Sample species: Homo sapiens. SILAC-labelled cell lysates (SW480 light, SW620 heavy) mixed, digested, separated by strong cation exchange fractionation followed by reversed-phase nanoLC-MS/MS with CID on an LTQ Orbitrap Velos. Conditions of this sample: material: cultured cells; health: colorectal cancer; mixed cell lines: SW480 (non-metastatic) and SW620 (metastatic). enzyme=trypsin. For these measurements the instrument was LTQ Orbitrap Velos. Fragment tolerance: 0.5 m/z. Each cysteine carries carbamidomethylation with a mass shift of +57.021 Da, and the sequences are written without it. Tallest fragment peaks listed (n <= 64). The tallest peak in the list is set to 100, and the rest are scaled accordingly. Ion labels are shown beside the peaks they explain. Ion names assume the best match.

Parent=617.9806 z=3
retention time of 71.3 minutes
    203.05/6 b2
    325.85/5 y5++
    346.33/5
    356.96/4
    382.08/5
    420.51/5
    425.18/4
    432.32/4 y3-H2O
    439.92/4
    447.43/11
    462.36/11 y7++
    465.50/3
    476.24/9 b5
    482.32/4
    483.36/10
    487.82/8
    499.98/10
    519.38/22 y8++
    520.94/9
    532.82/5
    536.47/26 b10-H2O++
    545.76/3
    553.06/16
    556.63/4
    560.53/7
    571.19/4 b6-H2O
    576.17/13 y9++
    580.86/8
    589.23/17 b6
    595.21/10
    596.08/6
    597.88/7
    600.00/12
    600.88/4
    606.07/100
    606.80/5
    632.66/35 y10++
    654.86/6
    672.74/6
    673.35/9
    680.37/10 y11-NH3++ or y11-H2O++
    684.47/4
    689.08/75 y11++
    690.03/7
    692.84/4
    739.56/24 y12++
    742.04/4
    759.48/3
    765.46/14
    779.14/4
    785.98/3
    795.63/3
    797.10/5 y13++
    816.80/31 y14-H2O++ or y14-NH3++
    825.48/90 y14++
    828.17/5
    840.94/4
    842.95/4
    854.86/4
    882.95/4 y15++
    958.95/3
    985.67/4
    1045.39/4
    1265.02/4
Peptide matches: {"SDGDTILLNCLEAFKR": "99%"}
Formula: C79H130N22O27S; Monoisotopic mass: 1850.9196 Da; Precursor error: +0.2 ppm; Matched intensity: 52%; Cleavages seen: 10 of 15; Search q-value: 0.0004; Protein: Zinc finger FYVE domain-containing protein 26 (ZFYVE26, Q68DK2); Protein's organism: Homo sapiens; Observed mass: 1850.920 Da; Order not shown by the fragments: C10-L11, E12-R16